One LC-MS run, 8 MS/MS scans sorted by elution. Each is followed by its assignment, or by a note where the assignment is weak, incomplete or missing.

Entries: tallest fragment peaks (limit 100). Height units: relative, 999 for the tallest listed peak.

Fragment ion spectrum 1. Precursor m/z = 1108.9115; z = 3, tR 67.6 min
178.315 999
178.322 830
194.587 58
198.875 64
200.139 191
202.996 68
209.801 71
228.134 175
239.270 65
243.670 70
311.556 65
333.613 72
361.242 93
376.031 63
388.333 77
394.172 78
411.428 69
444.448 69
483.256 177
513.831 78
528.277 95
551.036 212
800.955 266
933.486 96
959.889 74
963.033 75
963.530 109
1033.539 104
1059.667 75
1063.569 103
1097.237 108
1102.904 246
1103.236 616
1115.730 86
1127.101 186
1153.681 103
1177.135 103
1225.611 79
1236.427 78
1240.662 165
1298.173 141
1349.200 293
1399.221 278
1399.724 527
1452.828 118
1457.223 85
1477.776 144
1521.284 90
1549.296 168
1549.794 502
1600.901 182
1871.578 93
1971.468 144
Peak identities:
m/z 361.242: y3+ +TIK
m/z 1153.681: y10+
m/z 1452.828: y13+ +PTT
m/z 963.033: y18++
m/z 1127.101: y21++ +QAE
m/z 1240.662: y23++ +QV
m/z 1298.173: y24++ +D
m/z 1399.221: y26++ +TT
m/z 1549.296: y30++
m/z 228.134: b2+ +QV
m/z 528.277: b6+
m/z 200.139: a2+
m/z 1102.904: p-H2O+++
m/z 1103.236: p-NH3+++
m/z 963.530: y18++ isotope
m/z 1399.724: y26++ isotope
m/z 1549.794: y30++ isotope
Candidate: QVGSGVTTDQVQAEAKESGPTTYKVTSTLTIK (90%)
Precursor error: +0.9 ppm

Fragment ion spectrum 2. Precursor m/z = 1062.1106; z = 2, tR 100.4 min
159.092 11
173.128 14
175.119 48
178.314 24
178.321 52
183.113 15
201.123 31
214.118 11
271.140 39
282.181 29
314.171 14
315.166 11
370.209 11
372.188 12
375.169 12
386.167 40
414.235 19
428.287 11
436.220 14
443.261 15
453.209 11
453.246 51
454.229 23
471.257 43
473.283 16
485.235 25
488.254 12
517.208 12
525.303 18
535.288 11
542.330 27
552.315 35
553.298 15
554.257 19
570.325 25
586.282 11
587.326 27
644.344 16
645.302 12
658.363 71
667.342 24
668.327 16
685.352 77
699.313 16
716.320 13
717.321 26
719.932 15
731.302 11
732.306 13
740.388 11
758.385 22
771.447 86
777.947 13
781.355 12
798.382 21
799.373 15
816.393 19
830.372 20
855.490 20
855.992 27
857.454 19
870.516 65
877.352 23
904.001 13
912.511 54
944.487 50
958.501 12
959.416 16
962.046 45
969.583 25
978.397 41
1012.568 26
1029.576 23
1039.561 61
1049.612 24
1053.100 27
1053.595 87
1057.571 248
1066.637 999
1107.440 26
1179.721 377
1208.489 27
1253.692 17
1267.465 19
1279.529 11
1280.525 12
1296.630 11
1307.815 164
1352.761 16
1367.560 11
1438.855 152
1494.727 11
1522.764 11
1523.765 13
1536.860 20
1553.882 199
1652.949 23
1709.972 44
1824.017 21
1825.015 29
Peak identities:
m/z 175.119: y1+ +R
m/z 473.283: y4+ +GQI
m/z 587.326: y5+ +N
m/z 658.363: y6+ +A
m/z 771.447: y7+ +L
m/z 870.516: y8+ +V
m/z 969.583: y9+ +V
m/z 1066.637: y10+ +P
m/z 1179.721: y11+ +L
m/z 1307.815: y12+ +K
m/z 1438.855: y13+ +M
m/z 719.932: y13++
m/z 1553.882: y14+ +D
m/z 1652.949: y15+ +V
m/z 1709.972: y16+ +G
m/z 855.490: y16++
m/z 1824.017: y17+ +N
m/z 912.511: y17++
m/z 962.046: y18++ +V
m/z 1012.568: y19++ +T
m/z 201.123: b2+ +VT
m/z 414.235: b4+ +VN
m/z 471.257: b5+ +G
m/z 570.325: b6+ +V
m/z 685.352: b7+ +D
m/z 816.393: b8+ +M
m/z 944.487: b9+ +K
m/z 1057.571: b10+ +L
m/z 1253.692: b12+ +PV
m/z 1352.761: b13+ +V
m/z 1049.612: y10-NH3+
m/z 525.303: y10-NH3++
m/z 904.001: y17-NH3++
m/z 183.113: b2-H2O+
m/z 282.181: b3-H2O+
m/z 453.246: b5-H2O+
m/z 454.229: b5-NH3+
m/z 552.315: b6-H2O+
m/z 553.298: b6-NH3+
m/z 667.342: b7-H2O+
m/z 668.327: b7-NH3+
m/z 798.382: b8-H2O+
m/z 799.373: b8-NH3+
m/z 1039.561: b10-H2O+
m/z 173.128: a2+
m/z 443.261: a5+
m/z 542.330: a6+
m/z 1029.576: a10+
m/z 1053.100: p-H2O++
m/z 1053.595: p-NH3++
m/z 214.118: internal VN
m/z 271.140: internal VNG
m/z 315.166: internal TVN
m/z 370.209: internal VNGV
m/z 372.188: internal TVNG
m/z 375.169: internal DMK
m/z 386.167: internal NGVD
m/z 488.254: internal DMKL
m/z 855.992: y16++ isotope
m/z 1825.015: y17+ isotope
Candidate: VTVNGVDMKLPVVLANGQIR (99%)
Precursor error: +6.3 ppm
Protein: IgGFc-binding protein (FCGBP, Q9Y6R7)
Protein's organism: Homo sapiens
Likely co-fragmented peptide: KC[Carbamidomethyl]DPTEVELDNQIVTATQSNIC[Carbamidomethyl]DEDSATETC[Carbamidomethyl]YTYDR [z=4] - y3+ 453.209, y4+ 554.257, y5+ 717.321, b6+ 731.302, b7+ 830.372, y6+ 877.352, b8+ 959.416, y7+ 978.397, y8+ 1107.440, y9+ 1208.489, y10+ 1279.529

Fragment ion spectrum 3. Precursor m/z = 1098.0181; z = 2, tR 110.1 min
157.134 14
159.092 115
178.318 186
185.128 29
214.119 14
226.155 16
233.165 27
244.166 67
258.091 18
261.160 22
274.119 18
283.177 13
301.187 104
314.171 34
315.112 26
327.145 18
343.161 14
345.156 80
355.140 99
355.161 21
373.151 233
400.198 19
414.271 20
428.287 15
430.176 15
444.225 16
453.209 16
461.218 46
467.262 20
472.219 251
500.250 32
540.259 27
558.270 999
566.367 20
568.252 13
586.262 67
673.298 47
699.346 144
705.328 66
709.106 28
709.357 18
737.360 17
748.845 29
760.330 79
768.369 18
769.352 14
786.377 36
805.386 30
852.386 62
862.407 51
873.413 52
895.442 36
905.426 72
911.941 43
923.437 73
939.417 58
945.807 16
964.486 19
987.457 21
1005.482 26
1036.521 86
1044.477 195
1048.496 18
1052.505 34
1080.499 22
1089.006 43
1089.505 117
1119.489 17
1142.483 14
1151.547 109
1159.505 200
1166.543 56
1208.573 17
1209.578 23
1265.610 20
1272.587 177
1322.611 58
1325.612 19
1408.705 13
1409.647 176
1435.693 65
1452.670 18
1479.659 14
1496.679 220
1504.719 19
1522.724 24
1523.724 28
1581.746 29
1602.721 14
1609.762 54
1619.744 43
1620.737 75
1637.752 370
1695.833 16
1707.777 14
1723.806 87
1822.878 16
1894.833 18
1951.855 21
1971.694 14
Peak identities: nothing assigned
Candidate: unknown

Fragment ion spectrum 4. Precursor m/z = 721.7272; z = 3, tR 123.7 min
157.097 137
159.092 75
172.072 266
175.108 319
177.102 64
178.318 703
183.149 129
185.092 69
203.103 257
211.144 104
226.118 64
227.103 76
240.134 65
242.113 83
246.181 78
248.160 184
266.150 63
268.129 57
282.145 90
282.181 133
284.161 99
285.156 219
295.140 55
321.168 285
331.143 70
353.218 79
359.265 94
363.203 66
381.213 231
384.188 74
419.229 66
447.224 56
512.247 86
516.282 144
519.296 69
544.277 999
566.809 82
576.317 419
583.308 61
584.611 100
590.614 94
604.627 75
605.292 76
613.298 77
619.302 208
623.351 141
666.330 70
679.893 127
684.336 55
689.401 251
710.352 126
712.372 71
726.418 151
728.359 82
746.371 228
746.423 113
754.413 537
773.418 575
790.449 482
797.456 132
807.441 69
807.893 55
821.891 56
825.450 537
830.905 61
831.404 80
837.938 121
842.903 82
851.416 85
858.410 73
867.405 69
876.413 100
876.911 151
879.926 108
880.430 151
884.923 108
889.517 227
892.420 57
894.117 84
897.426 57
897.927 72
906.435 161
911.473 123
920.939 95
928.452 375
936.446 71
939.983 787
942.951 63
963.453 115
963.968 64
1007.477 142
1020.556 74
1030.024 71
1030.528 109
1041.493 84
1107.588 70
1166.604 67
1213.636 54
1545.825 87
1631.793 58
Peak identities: nothing assigned
Candidate: unknown

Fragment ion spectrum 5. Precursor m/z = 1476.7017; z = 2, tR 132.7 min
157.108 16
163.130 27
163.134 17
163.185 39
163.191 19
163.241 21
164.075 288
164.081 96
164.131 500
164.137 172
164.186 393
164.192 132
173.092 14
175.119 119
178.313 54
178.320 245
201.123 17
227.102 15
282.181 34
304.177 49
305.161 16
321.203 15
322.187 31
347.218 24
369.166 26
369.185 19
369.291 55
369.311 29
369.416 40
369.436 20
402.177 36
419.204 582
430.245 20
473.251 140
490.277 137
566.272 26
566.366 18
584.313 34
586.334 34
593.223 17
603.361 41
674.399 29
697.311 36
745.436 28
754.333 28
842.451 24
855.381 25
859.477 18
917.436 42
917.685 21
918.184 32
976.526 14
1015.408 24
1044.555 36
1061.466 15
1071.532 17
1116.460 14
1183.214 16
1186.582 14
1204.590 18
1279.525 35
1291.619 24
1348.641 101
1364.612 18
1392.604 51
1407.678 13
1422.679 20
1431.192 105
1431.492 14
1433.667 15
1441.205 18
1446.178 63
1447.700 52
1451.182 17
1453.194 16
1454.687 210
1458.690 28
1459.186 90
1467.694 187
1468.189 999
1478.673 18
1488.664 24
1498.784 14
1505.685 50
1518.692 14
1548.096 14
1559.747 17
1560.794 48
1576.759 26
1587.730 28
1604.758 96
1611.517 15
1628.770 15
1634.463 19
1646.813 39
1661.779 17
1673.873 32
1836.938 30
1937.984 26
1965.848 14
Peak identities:
m/z 175.119: y1+ +R
m/z 322.187: y2+ +F
m/z 490.277: y4+ +PA
m/z 603.361: y5+ +L
m/z 674.399: y6+ +A
m/z 745.436: y7+ +A
m/z 859.477: y8+ +N
m/z 1044.555: y10+ +GQ
m/z 1204.590: y11+ +C[Carbamidomethyl]
m/z 1291.619: y12+ +S
m/z 1348.641: y13+ +G
m/z 1447.700: y14+ +V
m/z 1560.794: y15+ +L
m/z 1673.873: y16+ +L
m/z 1836.938: y17+ +Y
m/z 1937.984: y18+ +T
m/z 304.177: b2+ +RF
m/z 419.204: b3+ +D
m/z 566.272: b4+ +F
m/z 697.311: b5+ +M
m/z 754.333: b6+ +G
m/z 855.381: b7+ +T
m/z 1015.408: b8+ +C[Carbamidomethyl]
m/z 1116.460: b9+ +T
m/z 1279.525: b10+ +Y
m/z 1392.604: b11+ +L
m/z 1505.685: b12+ +L
m/z 1604.758: b13+ +V
m/z 1661.779: b14+ +G
m/z 1965.848: b17+ +SC[Carbamidomethyl]G
m/z 157.108: y1-H2O+
m/z 305.161: y2-NH3+
m/z 473.251: y4-NH3+
m/z 586.334: y5-NH3+
m/z 842.451: y8-NH3+
m/z 402.177: b3-NH3+
m/z 1488.664: b12-NH3+
m/z 1587.730: b13-NH3+
m/z 1364.612: a11+
m/z 1576.759: a13+
m/z 1467.694: p-H2O++
m/z 1468.189: p-NH3++
m/z 282.181: internal ALP
Candidate: RFDFMGTC[Carbamidomethyl]TYLLVGSC[Carbamidomethyl]GQNAALPAFR (99%)
Precursor error: +0.3 ppm
Protein: IgGFc-binding protein (FCGBP, Q9Y6R7)
Protein's organism: Homo sapiens

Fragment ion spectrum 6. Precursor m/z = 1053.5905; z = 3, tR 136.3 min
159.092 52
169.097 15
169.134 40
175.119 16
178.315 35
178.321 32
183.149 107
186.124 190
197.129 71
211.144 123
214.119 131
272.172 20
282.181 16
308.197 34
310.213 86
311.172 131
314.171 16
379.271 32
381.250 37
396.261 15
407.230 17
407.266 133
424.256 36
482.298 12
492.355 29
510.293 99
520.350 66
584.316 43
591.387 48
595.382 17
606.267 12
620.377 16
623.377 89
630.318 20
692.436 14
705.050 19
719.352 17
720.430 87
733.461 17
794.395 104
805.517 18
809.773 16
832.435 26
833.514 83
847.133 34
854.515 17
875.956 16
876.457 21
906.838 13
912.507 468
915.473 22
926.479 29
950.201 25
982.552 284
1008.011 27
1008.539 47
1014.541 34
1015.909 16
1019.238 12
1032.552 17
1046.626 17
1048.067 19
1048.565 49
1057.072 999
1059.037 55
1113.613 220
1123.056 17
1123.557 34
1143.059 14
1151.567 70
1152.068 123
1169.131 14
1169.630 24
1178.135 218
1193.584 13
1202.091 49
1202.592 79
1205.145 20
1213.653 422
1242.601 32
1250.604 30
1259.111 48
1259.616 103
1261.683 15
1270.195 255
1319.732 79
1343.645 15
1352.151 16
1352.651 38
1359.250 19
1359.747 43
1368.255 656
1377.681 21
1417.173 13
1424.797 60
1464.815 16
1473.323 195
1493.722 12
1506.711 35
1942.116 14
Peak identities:
m/z 175.119: y1+ +R
m/z 272.172: y2+ +P
m/z 794.395: y7+
m/z 630.318: y11++
m/z 1008.539: y18++
m/z 1057.072: y19++ +P
m/z 1113.613: y20++ +L
m/z 1178.135: y21++ +E
m/z 1213.653: y22++ +A
m/z 1270.195: y23++ +I
m/z 1319.732: y24++ +V
m/z 1368.255: y25++ +P
m/z 1424.797: y26++ +L
m/z 950.201: y26+++
m/z 1473.323: y27++ +P
m/z 982.552: y27+++
m/z 214.119: b2+ +NV
m/z 311.172: b3+ +P
m/z 424.256: b4+ +L
m/z 620.377: b6+ +PV
m/z 733.461: b7+ +I
m/z 1046.626: b10+ +AEL
m/z 1242.601: y11-NH3+
m/z 1048.067: y19-H2O++
m/z 1048.565: y19-NH3++
m/z 1169.131: y21-H2O++
m/z 1169.630: y21-NH3++
m/z 1205.145: y22-NH3++
m/z 1261.683: y23-NH3++
m/z 1359.250: y25-H2O++
m/z 1359.747: y25-NH3++
m/z 1464.815: y27-NH3++
m/z 407.230: b4-NH3+
m/z 186.124: a2+
m/z 396.261: a4+
m/z 169.134: internal VP-CO
m/z 183.149: internal PL-CO
m/z 197.129: internal VP
m/z 211.144: internal PL
m/z 308.197: internal PLP
m/z 310.213: internal VPL
m/z 314.171: internal IAE
m/z 381.250: internal PVIA
m/z 407.266: internal VPLP
m/z 510.293: internal PVIAE
m/z 520.350: internal PLPVI
m/z 591.387: internal PLPVIA
m/z 623.377: internal PVIAEL
Candidate: NVPLPVIAELPPKVSVFVPPRDGFFGNPR (99%)
Precursor error: +1.8 ppm
Likely co-fragmented peptide: YFAHSILTVSEEEWNTGETYTC[Carbamidomethyl]VVAHEALPNRVTER [z=4] - b5+ 606.267, b6+ 719.352, b7+ 832.435, b9+ 1032.552, b13+ 1506.711

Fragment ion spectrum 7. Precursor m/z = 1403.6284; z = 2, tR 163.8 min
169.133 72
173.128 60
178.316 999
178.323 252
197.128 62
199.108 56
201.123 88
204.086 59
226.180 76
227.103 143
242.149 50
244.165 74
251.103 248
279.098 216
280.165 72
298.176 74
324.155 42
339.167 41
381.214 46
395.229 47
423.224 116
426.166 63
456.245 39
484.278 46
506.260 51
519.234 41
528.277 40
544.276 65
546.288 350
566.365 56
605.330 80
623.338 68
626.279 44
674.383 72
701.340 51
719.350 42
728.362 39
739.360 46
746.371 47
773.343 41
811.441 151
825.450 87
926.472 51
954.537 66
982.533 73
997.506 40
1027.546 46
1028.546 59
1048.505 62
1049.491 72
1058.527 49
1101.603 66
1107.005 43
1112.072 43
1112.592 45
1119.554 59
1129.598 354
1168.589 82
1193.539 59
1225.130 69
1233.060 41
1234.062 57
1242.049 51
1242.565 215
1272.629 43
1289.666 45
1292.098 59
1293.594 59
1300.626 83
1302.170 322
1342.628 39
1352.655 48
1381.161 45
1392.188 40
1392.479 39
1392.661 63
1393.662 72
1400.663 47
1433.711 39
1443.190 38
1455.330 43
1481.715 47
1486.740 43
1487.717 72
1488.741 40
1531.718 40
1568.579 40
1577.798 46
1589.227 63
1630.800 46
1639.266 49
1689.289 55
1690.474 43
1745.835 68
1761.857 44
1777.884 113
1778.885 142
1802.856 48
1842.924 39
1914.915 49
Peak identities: nothing assigned
Candidate: unassigned

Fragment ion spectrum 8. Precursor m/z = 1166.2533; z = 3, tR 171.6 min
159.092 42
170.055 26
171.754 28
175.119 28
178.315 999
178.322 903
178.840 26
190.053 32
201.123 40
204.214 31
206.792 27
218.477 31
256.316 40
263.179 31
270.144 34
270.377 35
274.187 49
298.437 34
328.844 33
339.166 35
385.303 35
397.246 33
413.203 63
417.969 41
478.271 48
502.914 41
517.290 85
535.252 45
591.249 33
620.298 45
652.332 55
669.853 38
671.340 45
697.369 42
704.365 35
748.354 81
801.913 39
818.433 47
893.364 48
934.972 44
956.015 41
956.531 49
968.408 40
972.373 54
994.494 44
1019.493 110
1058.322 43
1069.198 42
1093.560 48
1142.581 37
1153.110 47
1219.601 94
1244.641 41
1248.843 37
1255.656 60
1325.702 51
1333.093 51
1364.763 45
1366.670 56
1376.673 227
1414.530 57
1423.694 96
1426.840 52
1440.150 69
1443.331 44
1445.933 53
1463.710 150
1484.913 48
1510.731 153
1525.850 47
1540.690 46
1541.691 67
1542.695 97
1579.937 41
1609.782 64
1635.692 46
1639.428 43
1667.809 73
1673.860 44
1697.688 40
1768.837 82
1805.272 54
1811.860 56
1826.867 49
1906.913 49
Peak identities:
m/z 175.119: y1+ +R
m/z 620.298: y4+ +WMQ
m/z 748.354: y5+ +Q
m/z 994.494: y7+ +FV
m/z 1093.560: y8+ +V
m/z 1376.673: y11+ +PAD
m/z 1463.710: y12+ +S
m/z 1667.809: y14+ +GF
m/z 1768.837: y15+ +T
m/z 1142.581: b10+
m/z 1255.656: b11+ +I
m/z 1219.601: y21-H2O++
m/z 669.853: b12-H2O++
m/z 934.972: b17-H2O++
m/z 159.092: Imm-W
Candidate: EQLNLRESATITC[Carbamidomethyl]LVTGFSPADVFVQWMQR (90%)
Precursor error: +2.9 ppm

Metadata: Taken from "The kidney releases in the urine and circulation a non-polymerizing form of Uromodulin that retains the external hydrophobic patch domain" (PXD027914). The biological material was derived from Homo sapiens. The sample: method: Orbitrap Fusion Lumos, trypsin digest, EThcD. Cleavage enzyme: trypsin. Ions fragmented via HCD.